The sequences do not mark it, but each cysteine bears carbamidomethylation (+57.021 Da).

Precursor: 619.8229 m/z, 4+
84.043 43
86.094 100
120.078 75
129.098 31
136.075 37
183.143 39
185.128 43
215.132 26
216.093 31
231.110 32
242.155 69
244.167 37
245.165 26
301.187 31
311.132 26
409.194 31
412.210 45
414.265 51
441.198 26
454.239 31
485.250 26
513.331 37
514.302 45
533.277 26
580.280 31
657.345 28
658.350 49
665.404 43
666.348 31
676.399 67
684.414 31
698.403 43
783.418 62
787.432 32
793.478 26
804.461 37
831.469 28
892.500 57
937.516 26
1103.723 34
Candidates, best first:
1. LQTSVDFPLENLDLSQYVIGPK | 90%
Modifications: none | Formula: C113H178N26O36 | Precursor error: -11.0 ppm | Backbone bonds with an ion: 7 of 21 | Protein: Ubiquitin carboxyl-terminal hydrolase 8 (USP8, P40818) | Residues the ladder does not order: L1-Q2, T3-S15, P21-K22
Fragment assignments:
mz,ion
244.17,y_2
301.19,y_3
414.27,y_4
513.33,y_5
676.40,y_6
804.46,y_7
242.16,b_2
787.43,y_7-17
84.04,Imm-E-18
86.09,Imm-L/I
136.08,Imm-Y

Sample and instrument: Organism of origin: Homo sapiens. Conditions of this sample: material: induced pluripotent stem cells; strain: 32R1-P32. Peptides were produced with trypsin as the protease. The experiment used TripleTOF 5600 as its mass spectrometer.